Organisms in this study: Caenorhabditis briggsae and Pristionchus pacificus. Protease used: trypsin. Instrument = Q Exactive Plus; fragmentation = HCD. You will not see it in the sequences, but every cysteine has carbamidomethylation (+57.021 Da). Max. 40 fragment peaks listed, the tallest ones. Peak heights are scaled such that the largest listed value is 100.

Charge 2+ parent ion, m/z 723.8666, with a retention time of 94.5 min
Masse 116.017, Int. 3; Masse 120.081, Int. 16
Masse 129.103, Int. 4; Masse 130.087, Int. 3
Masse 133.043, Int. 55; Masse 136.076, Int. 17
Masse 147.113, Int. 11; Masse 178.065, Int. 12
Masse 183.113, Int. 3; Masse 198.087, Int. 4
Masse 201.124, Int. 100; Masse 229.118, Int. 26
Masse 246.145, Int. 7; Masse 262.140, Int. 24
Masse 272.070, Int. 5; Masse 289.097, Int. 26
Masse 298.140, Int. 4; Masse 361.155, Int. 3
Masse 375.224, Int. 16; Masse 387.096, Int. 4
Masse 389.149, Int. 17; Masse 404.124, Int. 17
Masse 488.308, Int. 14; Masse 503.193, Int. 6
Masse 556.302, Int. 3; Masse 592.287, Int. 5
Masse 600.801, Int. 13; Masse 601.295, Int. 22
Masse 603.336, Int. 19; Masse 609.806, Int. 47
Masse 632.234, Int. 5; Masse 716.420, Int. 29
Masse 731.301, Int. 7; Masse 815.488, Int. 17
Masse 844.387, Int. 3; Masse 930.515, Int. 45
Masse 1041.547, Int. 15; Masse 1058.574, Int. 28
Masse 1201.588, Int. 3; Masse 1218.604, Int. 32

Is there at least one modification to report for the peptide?
No.

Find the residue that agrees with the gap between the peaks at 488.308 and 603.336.
Measured gap 115.028 versus residue mass 115.027: a match to aspartate (D).

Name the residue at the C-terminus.
Lysine (K)

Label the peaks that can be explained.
{"y(1) +K": 147.113, "y(2) +D": 262.140, "y(3) +L": 375.224, "y(4) +L": 488.308, "y(5) +D": 603.336, "y(6) +L": 716.420, "y(7) +V": 815.488, "y(8) +D": 930.515, "y(9) +Q": 1058.574, "y(10) +C": 1218.604, "y(10)++": 609.806, "b(2) +DI": 229.118, "b(3) +C": 389.149, "b(5) +QD": 632.234, "b(6) +V": 731.301, "b(7) +L": 844.387, "y(1)-H2O": 129.103, "y(1)-NH3": 130.087, "y(9)-NH3": 1041.547, "y(10)-NH3": 1201.588, "y(10)-H2O++": 600.801, "y(10)-NH3++": 601.295, "a(2)": 201.124, "a(3)": 361.155, "int(CQ)": 289.097, "int(CQD)": 404.124, "int(CQDV)": 503.193, "immonium C(cam)": 133.043}

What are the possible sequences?
DICQDVLDLLDK, probability 90%

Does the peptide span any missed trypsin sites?
Missed cleavages: none.